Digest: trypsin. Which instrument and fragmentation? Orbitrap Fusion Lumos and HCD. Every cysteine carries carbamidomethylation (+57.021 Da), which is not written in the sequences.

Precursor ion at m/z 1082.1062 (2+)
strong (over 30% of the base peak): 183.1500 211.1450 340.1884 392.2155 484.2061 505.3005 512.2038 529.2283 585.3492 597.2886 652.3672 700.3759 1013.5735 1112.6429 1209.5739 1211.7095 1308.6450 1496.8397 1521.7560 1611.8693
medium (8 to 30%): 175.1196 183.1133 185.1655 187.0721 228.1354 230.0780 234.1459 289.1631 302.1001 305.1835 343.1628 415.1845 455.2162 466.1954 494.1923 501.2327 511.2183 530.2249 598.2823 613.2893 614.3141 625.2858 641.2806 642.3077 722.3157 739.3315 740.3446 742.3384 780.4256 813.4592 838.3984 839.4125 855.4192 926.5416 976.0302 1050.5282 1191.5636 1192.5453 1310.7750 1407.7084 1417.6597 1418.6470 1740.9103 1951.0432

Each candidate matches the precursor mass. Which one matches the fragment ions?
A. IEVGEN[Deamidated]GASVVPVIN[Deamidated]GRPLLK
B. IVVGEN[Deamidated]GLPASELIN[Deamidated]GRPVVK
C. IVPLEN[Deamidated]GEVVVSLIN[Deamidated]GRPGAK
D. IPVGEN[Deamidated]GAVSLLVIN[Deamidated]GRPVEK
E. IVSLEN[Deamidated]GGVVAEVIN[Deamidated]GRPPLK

IVPLEN[Deamidated]GEVVVSLIN[Deamidated]GRPGAK (C).

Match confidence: 0.99
Annotated peaks: y6 (585.3492), y7 +N[Deamidated] (700.3759), y8 +I (813.4592), y9 +L (926.5416), y10 +S (1013.5735), y11 +V (1112.6429), y12 +V (1211.7095), y13 +V (1310.7750), y15 +GE (1496.8397), y16 +N[Deamidated] (1611.8693), y17 +E (1740.9103), y19 +PL (1951.0432), y19++ (976.0302), a2 (185.1655), int(EN[Deamidated]G) (302.1001), int(PLE) (340.1884), int(LEN[Deamidated]G) (415.1845), int(PLEN[Deamidated]) (455.2162), int(PLEN[Deamidated]GE) (641.2806)